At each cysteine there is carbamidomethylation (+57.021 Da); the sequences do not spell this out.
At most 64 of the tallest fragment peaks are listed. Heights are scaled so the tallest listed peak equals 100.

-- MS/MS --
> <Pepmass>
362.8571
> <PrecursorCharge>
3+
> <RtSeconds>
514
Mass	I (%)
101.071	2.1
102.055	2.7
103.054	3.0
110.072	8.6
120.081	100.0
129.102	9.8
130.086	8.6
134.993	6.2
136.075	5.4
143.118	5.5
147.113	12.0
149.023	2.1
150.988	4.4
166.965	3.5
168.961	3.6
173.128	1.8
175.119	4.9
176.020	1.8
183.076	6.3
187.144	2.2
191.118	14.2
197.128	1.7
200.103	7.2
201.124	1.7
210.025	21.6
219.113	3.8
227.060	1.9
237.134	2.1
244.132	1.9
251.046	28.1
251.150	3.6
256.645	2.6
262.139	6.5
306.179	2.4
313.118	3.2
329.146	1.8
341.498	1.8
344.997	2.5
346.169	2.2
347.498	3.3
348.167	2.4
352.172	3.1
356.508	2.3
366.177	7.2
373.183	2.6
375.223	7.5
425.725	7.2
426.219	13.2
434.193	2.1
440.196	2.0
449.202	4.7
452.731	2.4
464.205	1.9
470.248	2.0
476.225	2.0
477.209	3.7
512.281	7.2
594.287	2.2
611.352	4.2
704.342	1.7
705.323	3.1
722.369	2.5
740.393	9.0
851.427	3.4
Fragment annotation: 147.113 -> y(1); 262.139 -> y(2); 375.223 -> y(3); 512.281 -> y(4); 256.645 -> y(4)²⁺; 611.352 -> y(5); 306.179 -> y(5)²⁺; 740.393 -> y(6); 470.248 -> y(8)²⁺; 219.113 -> b(2); 129.102 -> y(1)-H2O; 130.086 -> y(1)-NH3; 244.132 -> y(2)-H2O; 851.427 -> y(7)-NH3; 425.725 -> y(7)-H2O²⁺; 426.219 -> y(7)-NH3²⁺; 191.118 -> a(2); 200.103 -> int AQ; 237.134 -> int VH; 251.150 -> int HL; 329.146 -> int AQE; 348.167 -> int EVH-H2O; 366.177 -> int EVH; 101.071 -> Q immonium; 102.055 -> E immonium; 110.072 -> H immonium; 120.081 -> F immonium
What it could be:
1) FAQEVHLDK: very strong
Mods: none
Elemental formula: C49H75N13O15
Precursor error: -1.0 ppm
Intensity explained: 62%
Bond coverage: 8 of 8
Protein: Guanine nucleotide-binding protein-like 3 homolog (gnl3, Q54KS4)
Protein positions: 300-308

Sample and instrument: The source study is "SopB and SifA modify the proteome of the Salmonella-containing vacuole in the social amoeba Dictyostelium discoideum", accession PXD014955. Species listed for the study: Dictyostelium discoideum and Salmonella enterica subsp. enterica serovar Typhimurium str. 14028S. Conditions of this sample: fraction: gel slice 5. Digestion of the proteins employed trypsin. Fragmentation was carried out by HCD, with Q Exactive as the instrument.